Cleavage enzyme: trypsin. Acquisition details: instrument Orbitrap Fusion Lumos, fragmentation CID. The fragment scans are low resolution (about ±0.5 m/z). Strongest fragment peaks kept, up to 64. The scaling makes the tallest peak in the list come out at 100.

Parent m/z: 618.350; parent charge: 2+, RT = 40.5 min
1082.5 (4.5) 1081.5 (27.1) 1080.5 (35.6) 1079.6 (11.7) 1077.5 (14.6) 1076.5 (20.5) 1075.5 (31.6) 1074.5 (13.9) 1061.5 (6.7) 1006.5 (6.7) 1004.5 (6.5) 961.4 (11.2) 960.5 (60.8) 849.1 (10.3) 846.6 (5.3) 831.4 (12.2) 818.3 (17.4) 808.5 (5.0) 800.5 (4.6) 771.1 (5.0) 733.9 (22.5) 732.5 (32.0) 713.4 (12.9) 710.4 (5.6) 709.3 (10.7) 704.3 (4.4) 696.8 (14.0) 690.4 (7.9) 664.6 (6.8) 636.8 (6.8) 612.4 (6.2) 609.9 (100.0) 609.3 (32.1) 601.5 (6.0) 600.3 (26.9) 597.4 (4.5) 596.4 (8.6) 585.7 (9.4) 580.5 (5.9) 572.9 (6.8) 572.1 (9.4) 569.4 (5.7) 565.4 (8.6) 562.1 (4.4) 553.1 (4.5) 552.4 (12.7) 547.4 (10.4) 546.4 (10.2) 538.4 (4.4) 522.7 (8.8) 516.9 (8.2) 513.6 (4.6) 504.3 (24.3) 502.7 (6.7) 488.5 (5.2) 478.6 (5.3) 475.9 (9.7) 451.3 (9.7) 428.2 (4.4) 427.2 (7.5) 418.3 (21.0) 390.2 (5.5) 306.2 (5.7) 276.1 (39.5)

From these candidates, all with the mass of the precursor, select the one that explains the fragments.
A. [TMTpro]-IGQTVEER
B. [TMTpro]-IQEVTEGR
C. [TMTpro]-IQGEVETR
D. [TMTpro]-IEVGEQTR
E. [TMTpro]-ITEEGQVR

The peptide is [TMTpro]-IQGEVETR (C). Series b and y, matched ions: 4 for A, 6 for B, 10 for C, 6 for D and 3 for E.

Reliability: confident
Peak identities: 276.1 -> y2 | 418.3 -> b1 | 504.3 -> y4 | 546.4 -> b2 | 609.3 -> p-H2O²⁺ | 690.4 -> y6 | 732.5 -> b4 | 800.5 -> y7-H2O | 818.3 -> y7 | 831.4 -> b5 | 960.5 -> b6 | 961.4 -> b6 isotope | 1061.5 -> b7